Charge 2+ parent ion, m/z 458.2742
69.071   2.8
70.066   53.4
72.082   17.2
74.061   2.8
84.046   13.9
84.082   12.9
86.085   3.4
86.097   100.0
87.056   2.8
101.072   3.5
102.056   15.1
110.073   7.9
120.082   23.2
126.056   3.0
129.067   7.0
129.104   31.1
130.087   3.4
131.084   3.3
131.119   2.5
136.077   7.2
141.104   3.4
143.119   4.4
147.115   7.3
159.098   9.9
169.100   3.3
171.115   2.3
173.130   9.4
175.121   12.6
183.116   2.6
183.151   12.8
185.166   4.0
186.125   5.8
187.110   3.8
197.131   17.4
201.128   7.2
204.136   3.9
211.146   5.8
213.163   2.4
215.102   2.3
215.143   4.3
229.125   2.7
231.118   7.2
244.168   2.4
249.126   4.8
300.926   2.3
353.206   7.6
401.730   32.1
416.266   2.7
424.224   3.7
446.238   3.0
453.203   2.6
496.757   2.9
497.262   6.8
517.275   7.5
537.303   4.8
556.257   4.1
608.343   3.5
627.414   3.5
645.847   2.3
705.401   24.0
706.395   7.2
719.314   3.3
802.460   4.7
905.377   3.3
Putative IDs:
  IPPALGYGK | near certain
Modifications: none
Molecular formula: C44H70N10O11
Calculated monoisotopic mass: 914.5226 Da
Bonds covered: 7 of 8
Protein: Peptidyl-prolyl cis-trans isomerase FKBP14 (FKBP14, Q9NWM8)
Residues: 105-113
Species: Homo sapiens
Neutral mass: 914.534 Da
Cleavage: one end was not made by the enzyme
Order not shown by the fragments: G6-Y7
Peak assignments: 86.10 -> immonium L/I, 70.07 -> immonium P, 401.73 -> y8^2, 129.10 -> y1-18, 705.40 -> y7, 84.08 -> immonium K-17, 183.15 -> a2, 353.21 -> y7^2, 147.12 -> y1, 136.08 -> immonium Y, 186.13 -> y2-18, 211.15 -> b2, 537.30 -> y5, 802.46 -> y8, 143.12 -> internal LG-28, 204.14 -> y2, 187.11 -> y2-17, 424.22 -> y4, 608.34 -> y6, 130.09 -> y1-17, 141.10 -> internal PA-28, 169.10 -> internal PA, 171.12 -> internal LG

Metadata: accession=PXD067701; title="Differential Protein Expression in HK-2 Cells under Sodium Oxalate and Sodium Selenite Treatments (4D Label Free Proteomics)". The sample is from Homo sapiens. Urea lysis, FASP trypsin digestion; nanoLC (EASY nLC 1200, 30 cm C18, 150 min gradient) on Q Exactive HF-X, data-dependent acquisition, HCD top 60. Experimental condition: strain: HK-2; material: cells. Peptides were generated by digestion with trypsin. The fragments were produced by HCD.